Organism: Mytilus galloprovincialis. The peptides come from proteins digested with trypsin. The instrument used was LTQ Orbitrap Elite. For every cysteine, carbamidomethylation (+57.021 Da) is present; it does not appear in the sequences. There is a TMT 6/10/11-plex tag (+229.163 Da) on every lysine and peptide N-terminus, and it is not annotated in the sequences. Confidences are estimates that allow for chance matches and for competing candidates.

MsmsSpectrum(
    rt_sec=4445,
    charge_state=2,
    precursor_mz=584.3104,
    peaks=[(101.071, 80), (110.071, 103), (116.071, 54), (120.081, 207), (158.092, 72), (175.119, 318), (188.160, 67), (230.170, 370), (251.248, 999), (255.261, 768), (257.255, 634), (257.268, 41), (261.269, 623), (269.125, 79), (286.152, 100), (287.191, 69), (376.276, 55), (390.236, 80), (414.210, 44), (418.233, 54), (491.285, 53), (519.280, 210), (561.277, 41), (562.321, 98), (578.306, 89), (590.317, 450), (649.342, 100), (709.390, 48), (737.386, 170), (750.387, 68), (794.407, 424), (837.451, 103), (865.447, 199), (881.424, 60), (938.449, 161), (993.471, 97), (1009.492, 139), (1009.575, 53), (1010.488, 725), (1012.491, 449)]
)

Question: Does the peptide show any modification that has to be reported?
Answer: Nope.

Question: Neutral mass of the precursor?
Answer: (m/z − 1.00728) × 2 = 1166.606 Da.

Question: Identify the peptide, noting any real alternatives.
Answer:
1) GMTAFGAQR (almost certain)

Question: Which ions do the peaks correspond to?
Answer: 101.071: immonium Q | 120.081: immonium F | 158.092: y1-17 | 175.119: y1 | 230.170: cleaved tag | 286.152: y2-17 | 287.191: b1 | 390.236: a2 | 414.210: y4-17 | 418.233: b2 | 491.285: a3 | 519.280: b3 | 561.277: y5-17 | 562.321: a4 | 578.306: y5 | 590.317: b4 | 649.342: y6 | 709.390: a5 | 737.386: b5 | 750.387: y7 | 794.407: b6 | 837.451: a7 | 865.447: b7 | 881.424: y8

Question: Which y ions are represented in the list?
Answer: y1, y5, y6, y7 and y8.

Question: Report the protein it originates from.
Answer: Transgelin (MGAL_10B011673, A0A8B6E9J1), residues 568 to 576.

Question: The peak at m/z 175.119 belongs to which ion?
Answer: For m/z 175.119, the assignment is y1: the last residue (R), charge 1+.

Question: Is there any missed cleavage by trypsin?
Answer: None.